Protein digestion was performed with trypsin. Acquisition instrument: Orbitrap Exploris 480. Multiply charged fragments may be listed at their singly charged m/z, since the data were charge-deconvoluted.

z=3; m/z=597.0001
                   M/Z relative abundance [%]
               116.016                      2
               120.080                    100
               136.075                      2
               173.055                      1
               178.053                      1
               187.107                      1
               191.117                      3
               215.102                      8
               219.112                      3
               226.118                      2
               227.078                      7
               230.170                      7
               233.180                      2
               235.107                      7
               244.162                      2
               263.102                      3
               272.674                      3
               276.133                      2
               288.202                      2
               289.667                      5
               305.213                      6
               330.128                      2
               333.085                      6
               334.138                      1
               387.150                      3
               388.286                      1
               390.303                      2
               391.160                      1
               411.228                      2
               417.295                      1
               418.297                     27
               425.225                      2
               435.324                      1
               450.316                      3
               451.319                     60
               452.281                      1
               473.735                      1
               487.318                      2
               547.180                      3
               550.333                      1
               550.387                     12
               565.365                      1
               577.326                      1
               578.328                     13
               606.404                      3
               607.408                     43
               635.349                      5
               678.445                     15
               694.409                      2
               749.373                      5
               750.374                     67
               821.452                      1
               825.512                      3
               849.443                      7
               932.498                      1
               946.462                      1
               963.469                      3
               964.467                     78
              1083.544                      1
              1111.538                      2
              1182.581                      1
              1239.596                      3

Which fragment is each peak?
m/z 451.32: y(1)
m/z 550.39: y(2)
m/z 607.41: y(3)
m/z 678.45: y(4)
m/z 825.51: y(5)
m/z 418.30: b(1)
m/z 578.33: b(2)
m/z 635.35: b(3)
m/z 750.37: b(4)
m/z 849.44: b(5)
m/z 964.47: b(6)
m/z 1111.54: b(7)
m/z 1182.58: b(8)
m/z 1239.60: b(9)
m/z 946.46: b(6)-H2O
m/z 390.30: a(1)
m/z 550.33: a(2)
m/z 821.45: a(5)
m/z 1083.54: a(7)
m/z 173.06: internal GD
m/z 187.11: internal DV-CO
m/z 191.12: internal FA-CO
m/z 215.10: internal DV
m/z 219.11: internal FA
m/z 235.11: internal DF-CO
m/z 263.10: internal DF
m/z 276.13: internal FAG
m/z 330.13: internal DVD
m/z 333.09: internal C[+57.0215]GD
m/z 334.14: internal DFA
m/z 387.15: internal GDVD
m/z 391.16: internal DFAG
m/z 120.08: F immonium
m/z 305.21: cleaved tag

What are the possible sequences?
[+304.2071]-LC[+57.0215]GDVDFAGVK[+304.2071] (confidence 0.99)